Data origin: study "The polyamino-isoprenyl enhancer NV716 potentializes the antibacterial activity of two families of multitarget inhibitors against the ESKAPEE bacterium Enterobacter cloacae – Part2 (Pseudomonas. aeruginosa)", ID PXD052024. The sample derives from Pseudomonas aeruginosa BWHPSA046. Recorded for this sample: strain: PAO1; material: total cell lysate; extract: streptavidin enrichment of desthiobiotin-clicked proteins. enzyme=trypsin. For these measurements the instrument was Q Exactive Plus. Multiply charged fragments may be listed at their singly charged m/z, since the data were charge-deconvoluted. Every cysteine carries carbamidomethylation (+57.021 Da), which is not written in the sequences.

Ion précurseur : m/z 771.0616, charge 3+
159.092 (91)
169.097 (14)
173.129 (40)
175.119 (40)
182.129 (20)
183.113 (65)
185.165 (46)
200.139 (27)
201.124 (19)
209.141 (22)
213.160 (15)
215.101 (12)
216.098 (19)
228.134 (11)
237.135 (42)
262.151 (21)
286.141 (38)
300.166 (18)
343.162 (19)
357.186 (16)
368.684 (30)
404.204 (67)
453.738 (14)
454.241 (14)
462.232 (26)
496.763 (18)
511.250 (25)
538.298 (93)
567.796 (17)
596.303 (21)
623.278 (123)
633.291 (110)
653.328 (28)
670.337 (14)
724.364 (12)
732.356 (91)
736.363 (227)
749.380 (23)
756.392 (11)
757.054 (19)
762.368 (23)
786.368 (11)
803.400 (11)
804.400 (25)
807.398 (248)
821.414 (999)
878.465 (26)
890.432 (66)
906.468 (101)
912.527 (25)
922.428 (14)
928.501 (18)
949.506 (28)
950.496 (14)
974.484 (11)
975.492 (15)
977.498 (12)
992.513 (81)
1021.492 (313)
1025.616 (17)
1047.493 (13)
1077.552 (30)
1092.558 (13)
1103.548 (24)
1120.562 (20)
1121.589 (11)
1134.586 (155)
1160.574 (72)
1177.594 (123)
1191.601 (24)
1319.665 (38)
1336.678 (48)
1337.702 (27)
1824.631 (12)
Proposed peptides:
#1 HVAEADIAVDLGGAK[Carbamyl]PADSYLR, strong
Molecular formula: C100H159N29O34 | Matched intensity: 75% | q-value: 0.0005 | Measured neutral mass: 2310.163 Da | Residues the ladder does not order: H1-V2, A3-D6, G13-A14, S19-L21
Ions assigned:
169.10 → internal-PA
175.12 → y1
209.14 → a2
215.10 → internal-VD
228.13 → internal-LGG
237.14 → b2
286.14 → internal-AVD
300.17 → internal-GAK[Carbamyl]
343.16 → internal-DLGG
357.19 → internal-GGAK[Carbamyl]
368.68 → b7^2
404.20 → b8^2
453.74 → b9^2
454.24 → b9^2+i
496.76 → y8^2
511.25 → b10^2
538.30 → y4
567.80 → b11^2
596.30 → b12^2
623.28 → b6
653.33 → y5
724.36 → y6
736.36 → b7
803.40 → y7-H2O
804.40 → y7-NH3
807.40 → b8
821.41 → y7
906.47 → b9
975.49 → y8-NH3
992.51 → y8
1021.49 → b10
1103.55 → y10-NH3
1120.56 → y10
1134.59 → b11
1160.57 → y11-NH3
1177.59 → y11
1191.60 → b12
1319.67 → b14